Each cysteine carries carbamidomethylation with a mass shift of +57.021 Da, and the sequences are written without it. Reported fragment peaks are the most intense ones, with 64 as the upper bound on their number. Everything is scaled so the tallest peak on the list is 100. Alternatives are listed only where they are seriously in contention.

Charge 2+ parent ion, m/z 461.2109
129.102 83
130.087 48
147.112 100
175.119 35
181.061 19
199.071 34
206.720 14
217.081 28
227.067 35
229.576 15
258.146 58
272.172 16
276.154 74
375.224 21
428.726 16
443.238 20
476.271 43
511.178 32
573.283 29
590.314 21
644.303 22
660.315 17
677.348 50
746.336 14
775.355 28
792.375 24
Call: EDSNTVEK 99%
PTMs: none
Mass error: -1.6 ppm
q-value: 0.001
Stretches of unproven order: none
Assignments:
- 147.112: y1
- 129.102: y1-H2O
- 276.154: y2
- 258.146: y2-H2O
- 677.348: y6
- 130.087: y1-NH3
- 476.271: y4
- 227.067: b2-H2O
- 573.283: y5-NH3
- 775.355: y7-NH3
- 217.081: a2
- 792.375: y7
- 375.224: y3
- 590.314: y5
- 660.315: y6-NH3

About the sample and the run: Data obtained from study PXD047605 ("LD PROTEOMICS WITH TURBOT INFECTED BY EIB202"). The specimen is from Scophthalmus maximus. Experimental condition: material: liver lipid droplets; time: 48 hours post-injection; treatment: PBS injection (control). Digestion was done with trypsin. Note that the data were acquired on Q Exactive HF with HCD fragmentation.